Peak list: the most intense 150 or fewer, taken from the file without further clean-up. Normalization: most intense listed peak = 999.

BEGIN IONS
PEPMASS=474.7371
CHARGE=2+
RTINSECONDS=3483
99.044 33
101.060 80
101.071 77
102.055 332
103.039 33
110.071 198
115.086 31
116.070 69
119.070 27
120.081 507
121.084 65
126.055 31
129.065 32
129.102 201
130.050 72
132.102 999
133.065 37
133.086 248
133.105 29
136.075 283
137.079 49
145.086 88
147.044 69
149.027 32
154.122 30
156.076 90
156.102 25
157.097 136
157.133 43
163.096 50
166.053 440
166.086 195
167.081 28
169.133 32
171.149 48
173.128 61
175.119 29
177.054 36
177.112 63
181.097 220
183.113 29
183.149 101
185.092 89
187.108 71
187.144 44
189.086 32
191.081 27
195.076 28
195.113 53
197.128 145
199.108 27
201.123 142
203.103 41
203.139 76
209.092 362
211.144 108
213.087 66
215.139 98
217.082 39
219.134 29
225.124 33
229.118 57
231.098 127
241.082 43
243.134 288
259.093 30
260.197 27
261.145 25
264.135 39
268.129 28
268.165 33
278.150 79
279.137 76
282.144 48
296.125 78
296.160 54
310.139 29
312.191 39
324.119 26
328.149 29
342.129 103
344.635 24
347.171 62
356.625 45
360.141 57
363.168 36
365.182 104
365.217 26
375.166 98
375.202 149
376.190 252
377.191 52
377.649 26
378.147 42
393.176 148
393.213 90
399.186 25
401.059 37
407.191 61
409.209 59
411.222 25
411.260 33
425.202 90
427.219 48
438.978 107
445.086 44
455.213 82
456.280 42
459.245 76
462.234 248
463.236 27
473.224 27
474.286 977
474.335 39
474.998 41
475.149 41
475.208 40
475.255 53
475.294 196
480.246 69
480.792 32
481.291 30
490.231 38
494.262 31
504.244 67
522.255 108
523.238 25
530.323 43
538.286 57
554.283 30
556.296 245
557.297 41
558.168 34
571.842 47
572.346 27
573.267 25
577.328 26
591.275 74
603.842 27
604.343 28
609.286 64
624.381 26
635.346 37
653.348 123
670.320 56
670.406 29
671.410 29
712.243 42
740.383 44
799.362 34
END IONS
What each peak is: 132.102 (y1), 209.092 (b2), 102.055 (immonium E), 243.134 (y2-H2O), 462.234 (a5), 556.296 (y5), 181.097 (a2), 393.176 (b4), 653.348 (y6), 522.255 (PPPTE internal), 365.182 (a4), 375.166 (b4-H2O), 393.213 (PPPT internal), 425.202 (PPTE internal), 278.150 (PPT-H2O internal), 296.125 (b3), 101.071 (immonium Q), 459.245 (y4), 538.286 (y5-H2O), 670.320 (b7-H2O), 296.160 (PPT internal), 282.144 (PSP internal), 740.383 (y7), 557.297 (y5 iso1), 264.135 (PSP-H2O internal), 490.231 (b5), 635.346 (y6-H2O), 799.362 (b8-H2O), 310.139 (PTE-H2O internal), 133.105 (y1 iso1), 328.149 (PTE internal), 268.129 (a3), 191.081 (b2-H2O), 463.236 (a5 iso1), 261.145 (y2)
Sequence: (pyro)-QPSPPPTEL
Probability: 99%
Alternatives: none
Chemical formula: C43H65N9O15
Calculated mass: 947.4600 Da
Error: -0.4 ppm
Bond coverage: 6 of 8
Organism: Homo sapiens
Measured neutral mass: 947.460 Da

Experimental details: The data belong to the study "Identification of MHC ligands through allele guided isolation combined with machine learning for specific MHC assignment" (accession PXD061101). The sample derives from Homo sapiens. Sample conditions: strain: LP-1; material: cell line MHC class I immunopeptides; extract: 50% acetonitrile C18 elution. The peptides went into the measurement without being digested by a protease. Precursors were fragmented using HCD; instrument: Q Exactive.